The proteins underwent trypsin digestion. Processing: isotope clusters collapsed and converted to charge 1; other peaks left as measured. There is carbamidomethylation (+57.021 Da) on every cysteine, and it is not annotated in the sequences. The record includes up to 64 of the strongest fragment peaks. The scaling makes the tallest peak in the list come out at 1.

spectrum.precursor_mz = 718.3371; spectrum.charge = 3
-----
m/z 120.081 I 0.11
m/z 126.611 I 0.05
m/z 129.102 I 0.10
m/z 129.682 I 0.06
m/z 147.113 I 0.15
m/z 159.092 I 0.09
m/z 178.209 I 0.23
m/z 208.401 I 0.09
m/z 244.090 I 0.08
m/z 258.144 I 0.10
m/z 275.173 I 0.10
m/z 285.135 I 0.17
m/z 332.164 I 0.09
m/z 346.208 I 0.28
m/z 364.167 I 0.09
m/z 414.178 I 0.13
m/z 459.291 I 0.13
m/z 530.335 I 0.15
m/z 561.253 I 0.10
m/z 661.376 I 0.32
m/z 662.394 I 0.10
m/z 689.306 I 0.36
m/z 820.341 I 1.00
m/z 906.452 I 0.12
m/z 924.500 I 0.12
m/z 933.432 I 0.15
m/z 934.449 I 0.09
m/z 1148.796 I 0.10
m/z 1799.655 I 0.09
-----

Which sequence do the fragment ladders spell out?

Precursor at m/z 718.3371 and 3+, hence neutral mass 2151.989 Da.

The y series goes from the C-terminus, and its starting value is water plus a proton (19.018):
y1 147.113: +128.095 = K
y2 275.173: +128.060 = Q
y3 346.208: +71.035 = A
y4 459.291: +113.083 = L/I
y5 530.335: +71.044 = A
y6 661.376: +131.041 = M
y8 906.452: +245.076 = possibly M + N (order not shown)
The gap from the last y ion to the whole peptide (MH+) is 1246.54, which corresponds to an open gap

b ladder, starting at 1.007 for a proton, read from the N-terminus:
b2 285.135: +284.128 = possibly F + H (order not shown)
b3 414.178: +129.043 = E
b4 561.253: +147.075 = F
b5 689.306: +128.053 = Q
b6 820.341: +131.035 = M
b7 933.432: +113.091 = L/I

The complement of y 906.452 lies 314.12 from b 933.432: possibly Q + W (order not shown)

Together the steps give <gap 284.128>EFQML<gap 314.12><gap 245.076>MALAQK, with each open stretch written as its mass. Any L could be I.

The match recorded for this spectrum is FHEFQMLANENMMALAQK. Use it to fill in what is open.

FH accounts for the 284.128 gap (calc. 284.127).
ANE accounts for the 314.12 gap (calc. 314.123).
NM accounts for the 245.076 gap (calc. 245.083).
Total: 2151.990 Da calculated, 2151.989 Da from the precursor.

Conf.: confident
Marked peaks:
* 147.113 = y1
* 275.173 = y2
* 346.208 = y3
* 459.291 = y4
* 530.335 = y5
* 661.376 = y6
* 906.452 = y8
* 285.135 = b2
* 414.178 = b3
* 561.253 = b4
* 689.306 = b5
* 820.341 = b6
* 933.432 = b7
* 129.102 = y1-H2O
* 258.144 = y2-NH3
* 120.081 = immonium F